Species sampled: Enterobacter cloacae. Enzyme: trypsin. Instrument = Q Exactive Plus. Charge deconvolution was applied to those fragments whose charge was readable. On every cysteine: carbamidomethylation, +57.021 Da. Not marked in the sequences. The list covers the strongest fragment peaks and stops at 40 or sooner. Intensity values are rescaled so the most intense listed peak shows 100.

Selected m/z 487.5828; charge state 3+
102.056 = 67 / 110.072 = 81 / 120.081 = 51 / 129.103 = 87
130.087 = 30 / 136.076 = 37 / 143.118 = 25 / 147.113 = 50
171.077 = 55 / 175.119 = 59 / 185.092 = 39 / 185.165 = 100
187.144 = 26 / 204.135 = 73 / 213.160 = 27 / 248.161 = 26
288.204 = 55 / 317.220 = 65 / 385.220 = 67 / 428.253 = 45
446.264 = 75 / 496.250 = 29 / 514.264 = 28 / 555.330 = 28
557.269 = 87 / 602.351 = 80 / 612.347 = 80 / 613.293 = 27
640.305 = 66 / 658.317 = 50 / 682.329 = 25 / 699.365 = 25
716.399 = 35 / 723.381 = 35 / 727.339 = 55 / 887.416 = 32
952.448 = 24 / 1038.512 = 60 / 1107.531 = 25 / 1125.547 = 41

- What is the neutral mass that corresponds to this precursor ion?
  1459.727 Da, where the mass equals 3 times (m/z − 1.00728).

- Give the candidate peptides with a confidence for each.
  LRN(deam)GDTSNGVELGK [fairly confident]

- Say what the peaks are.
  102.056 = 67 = Imm-E / 110.072 = 81 = unknown / 120.081 = 51 = unknown / 129.103 = 87 = y1-H2O
130.087 = 30 = y1-NH3 / 136.076 = 37 = unknown / 143.118 = 25 = unknown / 147.113 = 50 = y1
171.077 = 55 = unknown / 175.119 = 59 = unknown / 185.092 = 39 = unknown / 185.165 = 100 = unknown
187.144 = 26 = unknown / 204.135 = 73 = y2 / 213.160 = 27 = unknown / 248.161 = 26 = unknown
288.204 = 55 = unknown / 317.220 = 65 = y3 / 385.220 = 67 = b3 / 428.253 = 45 = y4-H2O
446.264 = 75 = y4 / 496.250 = 29 = unknown / 514.264 = 28 = unknown / 555.330 = 28 = unknown
557.269 = 87 = b5 / 602.351 = 80 = y6 / 612.347 = 80 = unknown / 613.293 = 27 = unknown
640.305 = 66 = b6-H2O / 658.317 = 50 = b6 / 682.329 = 25 = unknown / 699.365 = 25 = y7-NH3
716.399 = 35 = y7 / 723.381 = 35 = unknown / 727.339 = 55 = b7-H2O / 887.416 = 32 = unknown
952.448 = 24 = unknown / 1038.512 = 60 = unknown / 1107.531 = 25 = unknown / 1125.547 = 41 = unknown

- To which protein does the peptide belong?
  ATP-dependent Clp protease ATP-binding subunit ClpX (clpX, A0A7H8UL20), residues 99 to 112.

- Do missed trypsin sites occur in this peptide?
  1; cleavage was missed after R2.

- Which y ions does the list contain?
  y1, y2, y3, y4, y6 and y7.

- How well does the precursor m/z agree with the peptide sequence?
  The error is -0.1 ppm, given a calculated m/z of 487.5828.